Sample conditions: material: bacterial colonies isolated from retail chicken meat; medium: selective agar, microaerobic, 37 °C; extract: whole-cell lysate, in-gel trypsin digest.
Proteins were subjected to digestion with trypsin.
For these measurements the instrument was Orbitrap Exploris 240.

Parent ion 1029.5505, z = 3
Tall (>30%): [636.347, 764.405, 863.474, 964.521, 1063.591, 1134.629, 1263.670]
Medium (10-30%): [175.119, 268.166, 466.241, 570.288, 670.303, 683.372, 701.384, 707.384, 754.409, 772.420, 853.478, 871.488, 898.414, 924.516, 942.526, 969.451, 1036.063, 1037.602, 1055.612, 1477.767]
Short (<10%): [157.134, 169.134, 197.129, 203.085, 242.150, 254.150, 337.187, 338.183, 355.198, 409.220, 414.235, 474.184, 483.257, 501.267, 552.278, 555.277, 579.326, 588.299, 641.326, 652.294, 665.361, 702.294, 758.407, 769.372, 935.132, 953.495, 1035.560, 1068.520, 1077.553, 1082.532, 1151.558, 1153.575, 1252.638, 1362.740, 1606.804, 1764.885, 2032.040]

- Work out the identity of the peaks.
  175.119: y1 | 338.183: y2 | 409.220: y3 | 466.241: y4 | 579.326: y5 | 636.347: y6 | 707.384: y7 | 764.405: y8 | 863.474: y9 | 964.521: y10 | 1063.591: y11 | 1134.629: y12 | 1263.670: y13 | 1362.740: y14 | 1477.767: y15 | 1606.804: y16 | 1764.885: y18 | 2032.040: y21 | 758.407: b9 | 871.488: b10 | 942.526: b11 | 1055.612: b12 | 254.150: b3-H2O | 853.478: b10-H2O | 924.516: b11-H2O | 1037.602: b12-H2O | 157.134: a2 | 169.134: PV-CO internal | 197.129: PV internal | 242.150: AGL internal | 268.166: PVA internal | 355.198: PVAS internal | 555.277: PVASAE internal

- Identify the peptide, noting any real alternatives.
  ALSGASSIALALPVASAEDVEAVTVGAGLGAYR
Confidence: 99%

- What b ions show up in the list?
  b9, b10, b11 and b12.

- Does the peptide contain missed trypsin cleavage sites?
  None.

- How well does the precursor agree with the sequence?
  We calculate m/z 1029.5505, so the error is 0.0 ppm.